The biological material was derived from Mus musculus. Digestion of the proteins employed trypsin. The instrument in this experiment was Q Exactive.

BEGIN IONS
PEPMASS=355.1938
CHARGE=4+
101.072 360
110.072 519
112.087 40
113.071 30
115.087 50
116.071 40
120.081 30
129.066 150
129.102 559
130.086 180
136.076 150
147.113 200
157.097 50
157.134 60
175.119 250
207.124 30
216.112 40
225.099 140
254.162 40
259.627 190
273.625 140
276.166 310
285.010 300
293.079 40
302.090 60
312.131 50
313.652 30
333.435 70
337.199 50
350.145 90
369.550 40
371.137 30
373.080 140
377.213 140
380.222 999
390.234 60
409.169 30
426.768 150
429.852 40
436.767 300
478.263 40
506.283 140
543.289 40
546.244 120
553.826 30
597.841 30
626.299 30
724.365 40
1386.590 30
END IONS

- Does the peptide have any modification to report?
  No modification to report.

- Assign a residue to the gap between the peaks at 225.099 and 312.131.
  Subtraction gives 87.032, which matches the residue mass of serine (S) (87.032).

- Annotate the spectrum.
  175.119 is y_1; 506.283 is y_4; 380.222 is y_6^2+; 436.767 is y_7^2+; 337.199 is y_8^3+; 553.826 is y_9^2+; 369.550 is y_9^3+; 333.435 is y_11^4+; 225.099 is b_2; 312.131 is b_3; 546.244 is b_5; 273.625 is b_5^2+; 254.162 is y_2-18; 110.072 is imm(H); 112.087 is imm(R-17)

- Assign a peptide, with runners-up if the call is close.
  {"SHSPHLPRPHPR": "99%"}